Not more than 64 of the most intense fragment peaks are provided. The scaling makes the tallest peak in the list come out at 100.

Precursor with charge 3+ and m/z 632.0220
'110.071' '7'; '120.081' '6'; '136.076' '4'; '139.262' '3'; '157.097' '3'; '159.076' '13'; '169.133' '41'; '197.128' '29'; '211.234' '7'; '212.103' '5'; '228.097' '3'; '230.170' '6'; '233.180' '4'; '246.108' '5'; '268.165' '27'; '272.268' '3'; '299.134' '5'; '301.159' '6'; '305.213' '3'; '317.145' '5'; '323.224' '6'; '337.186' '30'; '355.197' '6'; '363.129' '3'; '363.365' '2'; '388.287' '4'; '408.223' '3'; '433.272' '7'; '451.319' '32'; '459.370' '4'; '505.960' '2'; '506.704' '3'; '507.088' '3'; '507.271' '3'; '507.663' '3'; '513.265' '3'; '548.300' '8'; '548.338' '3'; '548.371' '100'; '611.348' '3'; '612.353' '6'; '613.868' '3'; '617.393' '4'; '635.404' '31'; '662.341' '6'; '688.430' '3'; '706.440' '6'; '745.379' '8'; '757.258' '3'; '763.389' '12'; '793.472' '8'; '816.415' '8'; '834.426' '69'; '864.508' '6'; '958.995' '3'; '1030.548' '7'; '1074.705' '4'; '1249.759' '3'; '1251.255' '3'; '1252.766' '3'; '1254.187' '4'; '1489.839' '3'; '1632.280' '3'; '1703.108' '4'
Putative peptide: (tmtpro)-QDGGTAPVASASPK(tmtpro)
Estimated confidence: confident, 99%
Competing matches: -
Precursor error: -0.6 ppm; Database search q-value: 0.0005
Ion assignments: 159.076 is int. GT, 169.133 is int. PV-CO, 197.128 is int. PV, 228.097 is int. SAS-H2O, 246.108 is int. SAS, 268.165 is int. APV, 305.213 is whole tag, 317.145 is int. ASAS, 355.197 is int. PVAS, 433.272 is b1, 451.319 is y1, 513.265 is int. PVASAS, 548.300 is b2, 548.371 is y2, 617.393 is y3-H2O, 635.404 is y3, 662.341 is b4, 688.430 is y4-H2O, 706.440 is y4, 745.379 is b5-H2O, 763.389 is b5, 793.472 is y5, 816.415 is b6-H2O, 834.426 is b6, 864.508 is y6, 1030.548 is b8

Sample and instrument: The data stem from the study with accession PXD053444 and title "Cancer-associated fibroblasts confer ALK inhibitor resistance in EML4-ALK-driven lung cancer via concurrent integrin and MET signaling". Sample organism: Homo sapiens. The study asks how cancer-associated fibroblasts make EML4-ALK-driven non-small cell lung cancer cells resistant to ALK kinase inhibitors. Cell-type-specific labelling with amino acid precursors (CTAP) was combined with TMTpro 16-plex expression proteomics to compare cancer cells in monoculture and in coculture with fibroblasts, treated with vehicle (DMSO) or an ALK inhibitor, with 4 replicates each. All runs here are high-pH fractions of one multiplexed pool. Sample conditions: run type: fraction series; extract: whole proteome (no phospho-enrichment); tmt channels: vehicle (DMSO) or ALK inhibitor (AL1), monoculture or coculture with fibroblasts, 4 replicates each; fraction: 11. The proteins were cleaved with trypsin. Mass spectrometer: Q Exactive. Fragmentation method: HCD.